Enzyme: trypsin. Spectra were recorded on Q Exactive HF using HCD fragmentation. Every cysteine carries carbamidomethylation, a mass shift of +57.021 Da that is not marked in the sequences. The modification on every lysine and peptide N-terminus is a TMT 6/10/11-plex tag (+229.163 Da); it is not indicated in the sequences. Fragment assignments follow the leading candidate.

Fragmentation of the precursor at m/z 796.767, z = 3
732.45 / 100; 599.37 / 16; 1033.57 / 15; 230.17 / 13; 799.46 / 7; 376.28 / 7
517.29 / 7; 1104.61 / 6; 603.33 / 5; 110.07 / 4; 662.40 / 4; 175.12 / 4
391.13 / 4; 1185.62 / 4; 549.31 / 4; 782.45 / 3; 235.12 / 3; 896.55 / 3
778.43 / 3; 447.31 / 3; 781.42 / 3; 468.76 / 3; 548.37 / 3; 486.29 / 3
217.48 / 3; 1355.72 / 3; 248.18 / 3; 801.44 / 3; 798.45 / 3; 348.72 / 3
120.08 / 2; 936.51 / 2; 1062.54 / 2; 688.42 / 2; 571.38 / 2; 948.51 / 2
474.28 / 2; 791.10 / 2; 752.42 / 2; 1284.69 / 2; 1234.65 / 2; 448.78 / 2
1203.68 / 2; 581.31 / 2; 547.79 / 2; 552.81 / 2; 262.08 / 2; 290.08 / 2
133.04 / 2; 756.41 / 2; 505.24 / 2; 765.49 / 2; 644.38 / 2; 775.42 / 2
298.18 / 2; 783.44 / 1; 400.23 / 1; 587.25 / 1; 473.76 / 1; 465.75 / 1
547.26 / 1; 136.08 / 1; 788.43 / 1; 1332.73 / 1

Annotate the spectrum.
m/z 110.07: Imm-H
m/z 120.08: Imm-F
m/z 133.04: Imm-C(cam)
m/z 175.12: y1
m/z 230.17: whole tag
m/z 298.18: int. PVT
m/z 391.13: int. TCE
m/z 400.23: y6++
m/z 468.76: y7++
m/z 486.29: b3
m/z 517.29: y8++
m/z 549.31: y4
m/z 552.81: y9++
m/z 571.38: a4
m/z 587.25: int. PVTCE
m/z 599.37: b4
m/z 662.40: y5
m/z 791.10: precursor-NH3+++
m/z 799.46: y6
m/z 896.55: b7
m/z 936.51: y7
m/z 1033.57: y8
m/z 1104.61: y9
m/z 1185.62: b9
m/z 1203.68: y10
m/z 1284.69: b10
m/z 1355.72: b11

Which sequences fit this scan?
AQGLPVTCEVAPHHLFLNR (confidence 0.99)

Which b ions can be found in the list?
b3, b4, b7, b9, b10 and b11.

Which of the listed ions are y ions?
y1, y4, y5, y6, y7, y8, y9 and y10.

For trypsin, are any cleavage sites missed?
There are none.